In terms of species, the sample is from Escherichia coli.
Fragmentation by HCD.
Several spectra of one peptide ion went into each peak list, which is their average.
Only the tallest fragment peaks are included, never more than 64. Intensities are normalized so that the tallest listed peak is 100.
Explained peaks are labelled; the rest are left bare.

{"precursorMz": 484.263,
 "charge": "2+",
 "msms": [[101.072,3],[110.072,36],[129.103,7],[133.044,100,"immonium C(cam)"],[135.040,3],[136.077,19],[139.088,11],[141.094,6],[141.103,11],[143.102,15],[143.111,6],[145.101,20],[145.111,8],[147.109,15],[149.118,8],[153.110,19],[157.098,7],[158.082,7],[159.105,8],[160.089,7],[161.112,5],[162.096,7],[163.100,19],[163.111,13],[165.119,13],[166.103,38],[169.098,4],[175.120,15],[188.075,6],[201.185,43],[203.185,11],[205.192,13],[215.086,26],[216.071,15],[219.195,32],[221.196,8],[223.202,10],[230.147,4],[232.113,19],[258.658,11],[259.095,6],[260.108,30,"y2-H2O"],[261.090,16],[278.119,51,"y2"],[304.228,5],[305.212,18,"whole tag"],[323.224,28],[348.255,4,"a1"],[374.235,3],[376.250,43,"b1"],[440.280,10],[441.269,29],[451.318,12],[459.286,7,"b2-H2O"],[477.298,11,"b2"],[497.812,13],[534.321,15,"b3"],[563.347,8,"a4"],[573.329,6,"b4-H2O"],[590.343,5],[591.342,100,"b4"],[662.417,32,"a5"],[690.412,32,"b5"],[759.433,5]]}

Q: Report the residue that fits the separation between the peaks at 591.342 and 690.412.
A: For a gap of 99.070, the match is valine (V), with residue mass 99.068.

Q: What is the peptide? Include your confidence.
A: [+304.2054]-ATGGVC[+57.0215]V [0.99]

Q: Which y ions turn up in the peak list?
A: y2.

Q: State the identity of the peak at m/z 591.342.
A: m/z 591.342, ion b4, the first 4 residues (ATGG), charge 1+.

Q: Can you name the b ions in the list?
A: b1, b2, b3, b4 and b5.